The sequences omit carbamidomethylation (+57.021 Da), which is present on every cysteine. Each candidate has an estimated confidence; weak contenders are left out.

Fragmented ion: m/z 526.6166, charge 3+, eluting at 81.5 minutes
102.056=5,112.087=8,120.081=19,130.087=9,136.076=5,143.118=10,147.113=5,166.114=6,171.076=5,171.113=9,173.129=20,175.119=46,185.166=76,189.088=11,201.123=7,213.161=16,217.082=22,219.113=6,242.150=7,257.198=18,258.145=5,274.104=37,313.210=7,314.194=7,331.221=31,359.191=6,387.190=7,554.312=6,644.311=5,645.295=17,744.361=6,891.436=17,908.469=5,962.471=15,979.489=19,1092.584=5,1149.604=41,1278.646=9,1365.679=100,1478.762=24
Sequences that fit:
1. VLSEGLAFVSEDRR | 99%
Modifications: none; Share of listed intensity explained: 91%; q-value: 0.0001; Protein: ABC transporter domain-containing protein (HMPREF9195_00035, A0AA87NUV6); Residues: 347-360; Observed mass: 1576.828 Da
Peak annotations:
102.056=5 <E immonium>,112.087=8 <R-17 immonium>,120.081=19 <F immonium>,130.087=9 <none>,136.076=5 <none>,143.118=10 <GL-28 internal>,147.113=5 <none>,166.114=6 <y(2)^2>,171.076=5 <none>,171.113=9 <GL internal>,173.129=20 <LS-28 internal>,175.119=46 <y(1)>,185.166=76 <a(2)>,189.088=11 <SE-28 internal>,201.123=7 <LS internal>,213.161=16 <b(2)>,217.082=22 <SE internal>,219.113=6 <AF internal>,242.150=7 <GLA internal>,257.198=18 <none>,258.145=5 <none>,274.104=37 <SEG internal>,313.210=7 <y(2)-18>,314.194=7 <y(2)-17>,331.221=31 <y(2)>,359.191=6 <none>,387.190=7 <LSEG internal>,554.312=6 <none>,644.311=5 <y(5)-18>,645.295=17 <y(5)-17>,744.361=6 <y(6)-17>,891.436=17 <y(7)-17>,908.469=5 <y(7)>,962.471=15 <y(8)-17>,979.489=19 <y(8)>,1092.584=5 <y(9)>,1149.604=41 <y(10)>,1278.646=9 <y(11)>,1365.679=100 <y(12)>,1478.762=24 <y(13)>

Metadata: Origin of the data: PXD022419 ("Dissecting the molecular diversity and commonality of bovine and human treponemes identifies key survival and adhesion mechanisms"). Recorded for this sample: organism: Treponema sp. T19; material: cell pellet. The digesting enzyme was trypsin. The instrument was Q Exactive.